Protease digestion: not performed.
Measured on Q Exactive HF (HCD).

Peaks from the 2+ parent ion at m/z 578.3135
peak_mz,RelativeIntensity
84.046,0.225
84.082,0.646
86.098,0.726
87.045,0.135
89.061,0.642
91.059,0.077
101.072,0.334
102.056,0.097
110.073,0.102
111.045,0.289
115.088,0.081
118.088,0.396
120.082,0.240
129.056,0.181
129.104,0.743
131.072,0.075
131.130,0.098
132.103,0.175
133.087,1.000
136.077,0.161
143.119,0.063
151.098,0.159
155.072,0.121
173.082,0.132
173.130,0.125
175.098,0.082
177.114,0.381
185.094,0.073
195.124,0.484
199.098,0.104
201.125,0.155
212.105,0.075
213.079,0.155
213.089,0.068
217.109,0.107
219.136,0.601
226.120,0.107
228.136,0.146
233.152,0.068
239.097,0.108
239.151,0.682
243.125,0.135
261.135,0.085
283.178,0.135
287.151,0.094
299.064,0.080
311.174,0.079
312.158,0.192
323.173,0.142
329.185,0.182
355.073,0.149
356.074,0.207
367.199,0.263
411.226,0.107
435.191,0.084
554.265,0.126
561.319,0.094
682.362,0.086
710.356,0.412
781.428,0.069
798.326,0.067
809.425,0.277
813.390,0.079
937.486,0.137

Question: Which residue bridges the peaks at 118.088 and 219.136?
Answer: Gap of 101.048 observed, consistent with residue mass 101.048 for threonine (T).

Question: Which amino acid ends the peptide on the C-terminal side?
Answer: That is valine (V).

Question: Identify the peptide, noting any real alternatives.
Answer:
- KFYDGVVQTV | firm, 99%

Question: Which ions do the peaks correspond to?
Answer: 84.05 = imm Q-NH3 | 84.08 = imm K-NH3 | 101.07 = imm Q | 118.09 = y1 | 120.08 = imm F | 136.08 = imm Y | 201.13 = y2-H2O | 219.14 = y2 | 329.19 = y3-H2O | 435.19 = int. YDGV | 554.27 = b4 | 682.36 = a6 | 710.36 = b6 | 781.43 = a7 | 809.43 = b7 | 937.49 = b8

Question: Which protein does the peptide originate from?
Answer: PHD finger protein 20 (PHF20, Q9BVI0), residues 119 to 128.

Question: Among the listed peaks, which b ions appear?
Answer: b4, b6, b7 and b8.

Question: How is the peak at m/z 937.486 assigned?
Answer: m/z 937.486 is labelled b8, which refers to the first 8 residues (KFYDGVVQ), charge 1+.

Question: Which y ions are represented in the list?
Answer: y1 and y2.